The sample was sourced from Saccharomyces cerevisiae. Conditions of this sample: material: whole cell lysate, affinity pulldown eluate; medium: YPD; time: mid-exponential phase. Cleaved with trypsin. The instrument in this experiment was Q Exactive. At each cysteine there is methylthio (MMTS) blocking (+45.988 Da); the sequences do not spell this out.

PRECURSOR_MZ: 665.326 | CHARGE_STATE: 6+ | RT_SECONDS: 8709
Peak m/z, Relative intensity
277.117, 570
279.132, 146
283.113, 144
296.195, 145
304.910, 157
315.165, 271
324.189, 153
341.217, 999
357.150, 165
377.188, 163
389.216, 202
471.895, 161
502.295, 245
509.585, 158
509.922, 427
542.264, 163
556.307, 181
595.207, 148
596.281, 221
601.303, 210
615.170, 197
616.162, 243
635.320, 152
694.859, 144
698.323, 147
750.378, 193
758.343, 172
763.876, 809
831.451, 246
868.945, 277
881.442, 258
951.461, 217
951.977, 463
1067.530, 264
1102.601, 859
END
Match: HTDSVFAIGHHPNLPLVCTGGGDNLAHLWTSHSQPPK
Conf.: fairly high
Modifications: only the fixed ones | Calculated monoisotopic mass: 3985.9104 Da | Protein match: Ribosome assembly protein SQT1 (SQT1, P35184) | Residues: 64-100 | Organism: Saccharomyces cerevisiae | Neutral mass: 3985.912 Da | Order not shown by the fragments: H1-A7, I8-N13, P15-L16, V17-T19, G20-L25, A26-L28, T30-H32, S33-Q34, P35-K37
Fragment ions: 324.189 -> y3-NH3, 341.217 -> y3, 389.216 -> internal FAIG, 471.895 -> b13³⁺, 509.585 -> b14³⁺, 556.307 -> y5, 694.859 -> y12²⁺, 698.323 -> b13-H2O²⁺, 758.343 -> b7, 763.876 -> b14²⁺, 868.945 -> b16²⁺, 881.442 -> y8, 951.461 -> y18²⁺, 1067.530 -> y9